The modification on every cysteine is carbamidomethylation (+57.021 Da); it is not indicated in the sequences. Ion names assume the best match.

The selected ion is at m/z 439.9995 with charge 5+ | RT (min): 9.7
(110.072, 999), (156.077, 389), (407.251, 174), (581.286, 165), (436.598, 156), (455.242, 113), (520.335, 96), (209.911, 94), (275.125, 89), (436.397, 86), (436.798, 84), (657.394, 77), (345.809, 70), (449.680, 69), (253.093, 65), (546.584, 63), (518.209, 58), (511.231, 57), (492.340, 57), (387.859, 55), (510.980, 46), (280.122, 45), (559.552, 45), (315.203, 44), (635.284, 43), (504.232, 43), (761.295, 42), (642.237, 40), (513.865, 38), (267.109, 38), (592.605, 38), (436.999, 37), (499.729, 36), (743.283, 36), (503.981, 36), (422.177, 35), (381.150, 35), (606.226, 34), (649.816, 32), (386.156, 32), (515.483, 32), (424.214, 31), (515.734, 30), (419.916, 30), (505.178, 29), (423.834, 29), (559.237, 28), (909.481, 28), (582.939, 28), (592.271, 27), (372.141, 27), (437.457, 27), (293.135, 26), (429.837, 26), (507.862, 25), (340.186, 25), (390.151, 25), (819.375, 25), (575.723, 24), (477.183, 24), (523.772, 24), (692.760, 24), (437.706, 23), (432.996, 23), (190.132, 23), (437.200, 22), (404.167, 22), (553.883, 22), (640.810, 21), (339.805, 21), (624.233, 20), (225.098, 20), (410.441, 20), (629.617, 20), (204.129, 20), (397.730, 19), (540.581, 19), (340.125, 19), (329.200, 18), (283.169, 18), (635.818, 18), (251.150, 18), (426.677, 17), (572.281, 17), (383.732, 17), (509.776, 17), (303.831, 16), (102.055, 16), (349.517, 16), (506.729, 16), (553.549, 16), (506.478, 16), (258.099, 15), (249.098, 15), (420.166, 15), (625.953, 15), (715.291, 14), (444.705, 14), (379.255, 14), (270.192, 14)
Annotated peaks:
156.077  y1 +H
293.135  y2 +H
422.177  y3 +E
559.237  y4 +H
280.122  y4^2
761.295  y6 +SD
381.150  y6^2
449.680  y7^2 +H
518.209  y8^2 +H
345.809  y8^3
575.723  y9^2 +D
429.837  y10^3 +H
513.865  y12^3 +HD
559.552  y13^3 +H
270.192  b2 +RI
407.251  b3 +H
204.129  b3^2
520.335  b4 +I
657.394  b5 +H
329.200  b5^2
397.730  b6^2 +H
909.481  b7 +D
455.242  b7^2
303.831  b7^3
523.772  b8^2 +H
349.517  b8^3
581.286  b9^2 +D
387.859  b9^3
649.816  b10^2 +H
819.375  b13^2 +HSD
546.584  b13^3
592.271  b14^3 +H
635.284  b15^3 +E
275.125  y2-18
404.167  y3-18
743.283  y6-18
372.141  y6-18^2
692.760  y11-18^2
572.281  b9-18^2
640.810  b10-18^2
379.255  a3
492.340  a4
436.397  prec-18^5
436.598  prec-17^5
225.098  HS internal
249.098  HE-18 internal
251.150  IH internal
253.093  HD internal
267.109  HE internal
340.125  HSD internal
390.151  HHD internal
477.183  DHHS internal
505.178  HDHD internal
102.055  immonium E
110.072  immonium H
436.798  prec-17^5 13C
436.999  prec-17^5 13C2
437.200  prec-17^5 13C3
592.605  b14^3 13C
Possible peptides:
1. RIHIHHDHDHHSDHEHH (0.99)
Calculated monoisotopic mass: 2194.9655 Da
Share of listed intensity explained: 78%
Bond coverage: 14 of 16
Source protein: Zinc transporter ZIP6 (SLC39A6, Q13433)
Taxon: Homo sapiens
Observed mass: 2194.961 Da
Order taken from the database: R1-I2, S12-D13

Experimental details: The sample was obtained from Homo sapiens. U2OS cells expressing lysine-deficient SUMO (K0-SUMO); SUMO-conjugated proteins purified, digested with Lys-C, SUMO-modified peptides enriched, measured unfractionated and in fractions F0-F6 on a Q Exactive HF. The sample: strain: U2OS; material: cells; extract: SUMO-modified peptides enriched; method: Q Exactive HF, fractionated; fraction: fraction 1. Note that fragmentation was by HCD.